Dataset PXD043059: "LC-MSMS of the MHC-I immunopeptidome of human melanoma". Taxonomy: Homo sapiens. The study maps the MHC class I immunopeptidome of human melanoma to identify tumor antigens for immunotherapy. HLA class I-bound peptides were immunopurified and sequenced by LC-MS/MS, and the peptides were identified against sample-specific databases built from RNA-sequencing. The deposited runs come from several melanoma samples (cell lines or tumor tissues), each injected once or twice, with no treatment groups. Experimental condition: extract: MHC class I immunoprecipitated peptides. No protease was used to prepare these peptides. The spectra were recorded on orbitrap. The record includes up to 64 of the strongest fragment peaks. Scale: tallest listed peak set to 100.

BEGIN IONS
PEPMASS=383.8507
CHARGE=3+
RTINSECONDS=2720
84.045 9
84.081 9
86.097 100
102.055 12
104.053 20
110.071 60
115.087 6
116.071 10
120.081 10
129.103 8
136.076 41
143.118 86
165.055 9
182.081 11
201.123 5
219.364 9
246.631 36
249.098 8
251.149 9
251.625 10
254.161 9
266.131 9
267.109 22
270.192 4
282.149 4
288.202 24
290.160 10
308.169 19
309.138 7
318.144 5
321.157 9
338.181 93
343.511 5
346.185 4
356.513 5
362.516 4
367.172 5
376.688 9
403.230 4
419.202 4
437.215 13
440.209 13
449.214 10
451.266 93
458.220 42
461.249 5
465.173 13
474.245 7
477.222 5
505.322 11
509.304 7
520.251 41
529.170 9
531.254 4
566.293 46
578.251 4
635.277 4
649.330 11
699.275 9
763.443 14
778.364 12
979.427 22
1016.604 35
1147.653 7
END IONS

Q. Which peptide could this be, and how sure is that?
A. GLHEM(+15.99)DIRY
ID confidence: 99%

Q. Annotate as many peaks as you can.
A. 84.045 (imm. E-18), 86.097 (imm. L/I), 102.055 (imm. E), 104.053 (imm. M), 110.071 (imm. H), 136.076 (imm. Y), 143.118 (a2), 182.081 (y1), 249.098 (internal-HE-18), 251.149 (internal-LH), 267.109 (internal-HE), 270.192 (internal-IR), 290.160 (b3-18), 308.169 (b3), 321.157 (y2-17), 338.181 (y2), 362.516 (p-64^3), 419.202 (b4-18), 437.215 (b4), 451.266 (y3), 520.251 (b5-64), 529.170 (internal-HEM(+15.99)D), 566.293 (y4), 635.277 (b6-64), 649.330 (y5-64), 699.275 (b6), 979.427 (y7)

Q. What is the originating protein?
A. Filamin-A (FLNA, P21333), residues 1838 to 1846.

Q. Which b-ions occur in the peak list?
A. b3, b4 and b6.

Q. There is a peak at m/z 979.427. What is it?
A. The peak at m/z 979.427 belongs to y7, i.e. the last 7 residues (HEMDIRY), charge 1+.

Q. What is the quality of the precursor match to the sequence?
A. The expected m/z is 383.8501, making the error +1.6 ppm.